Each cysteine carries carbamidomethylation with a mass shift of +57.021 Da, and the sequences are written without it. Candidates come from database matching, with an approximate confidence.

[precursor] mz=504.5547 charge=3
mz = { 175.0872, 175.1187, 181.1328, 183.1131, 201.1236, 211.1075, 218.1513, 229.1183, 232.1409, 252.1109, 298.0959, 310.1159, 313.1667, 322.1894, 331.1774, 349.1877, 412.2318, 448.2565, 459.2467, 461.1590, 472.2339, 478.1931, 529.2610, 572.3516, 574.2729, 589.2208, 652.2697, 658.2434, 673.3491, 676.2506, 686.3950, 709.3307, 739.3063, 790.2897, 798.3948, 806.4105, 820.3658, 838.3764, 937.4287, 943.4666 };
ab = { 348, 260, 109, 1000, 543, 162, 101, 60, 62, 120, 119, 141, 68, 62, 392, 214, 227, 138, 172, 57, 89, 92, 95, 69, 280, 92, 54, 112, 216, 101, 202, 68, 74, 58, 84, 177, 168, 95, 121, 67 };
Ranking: {"HCYQSYVDFHR": "99%"}
Cleavages seen: 8 of 10; Protein match: Cytochrome c oxidase subunit (101739128, A0A8R2AN01); Location: 28-38; Observed mass: 1510.642 Da; Residues whose order the peaks leave open: H1-C2, F9-H10
Matched peaks: y1 175.12; y3 459.25; y4 574.27; y5 673.35; b2 298.10; b3 461.16; b4 589.22; b5 676.25; b5-H2O 658.24

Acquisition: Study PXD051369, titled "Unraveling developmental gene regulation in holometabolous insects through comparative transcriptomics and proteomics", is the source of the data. The sample under study is from Bombyx mori. Experimental condition: material: whole animal; time: egg, freshly laid (white); stage: egg. Proteolytic enzyme: trypsin. Setup: Orbitrap Exploris 480, HCD.